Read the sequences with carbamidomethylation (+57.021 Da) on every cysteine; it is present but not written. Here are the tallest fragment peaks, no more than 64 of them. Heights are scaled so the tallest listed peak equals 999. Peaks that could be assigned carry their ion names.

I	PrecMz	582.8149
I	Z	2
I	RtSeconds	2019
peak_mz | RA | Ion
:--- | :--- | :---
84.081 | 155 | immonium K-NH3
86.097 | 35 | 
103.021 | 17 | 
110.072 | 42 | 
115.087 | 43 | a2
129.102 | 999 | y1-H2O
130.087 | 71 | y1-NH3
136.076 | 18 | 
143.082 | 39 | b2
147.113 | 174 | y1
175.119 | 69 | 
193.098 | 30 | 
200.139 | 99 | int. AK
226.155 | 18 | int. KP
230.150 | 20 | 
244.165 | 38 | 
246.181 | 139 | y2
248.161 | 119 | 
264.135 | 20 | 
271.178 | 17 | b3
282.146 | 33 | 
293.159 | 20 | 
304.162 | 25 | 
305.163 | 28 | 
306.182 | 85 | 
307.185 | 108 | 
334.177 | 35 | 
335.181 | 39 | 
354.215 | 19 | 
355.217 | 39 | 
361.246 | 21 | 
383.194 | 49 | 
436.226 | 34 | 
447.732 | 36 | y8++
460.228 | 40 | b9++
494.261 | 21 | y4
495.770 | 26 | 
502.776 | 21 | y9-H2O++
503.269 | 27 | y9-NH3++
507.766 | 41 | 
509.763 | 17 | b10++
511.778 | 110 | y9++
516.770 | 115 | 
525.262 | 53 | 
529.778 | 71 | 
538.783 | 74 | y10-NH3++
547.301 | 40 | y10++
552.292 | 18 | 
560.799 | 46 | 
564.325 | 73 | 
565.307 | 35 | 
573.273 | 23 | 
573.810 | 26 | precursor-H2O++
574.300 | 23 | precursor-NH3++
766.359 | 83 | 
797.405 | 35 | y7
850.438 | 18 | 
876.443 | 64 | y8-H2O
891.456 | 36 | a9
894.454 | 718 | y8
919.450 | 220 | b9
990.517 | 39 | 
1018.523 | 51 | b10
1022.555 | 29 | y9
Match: AAKPTTTPEVK, carrying a sodium ion in place of a proton (+21.982 Da) at an undetermined site, high, 90%
Protein: Microtubule-associated protein 1B (MAP1B, P46821) | Position in protein: 2299-2309 | Protein's organism: Homo sapiens

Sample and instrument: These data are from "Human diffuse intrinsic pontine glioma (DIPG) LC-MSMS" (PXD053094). This one is from Homo sapiens. Sample details: material: anti-Flag immunoprecipitate from whole-cell lysate; extract: Flag affinity pull-down, SDS-PAGE gel bands. Enzymatic digestion was performed using trypsin. MS/MS on Q Exactive HF, fragmentation by HCD.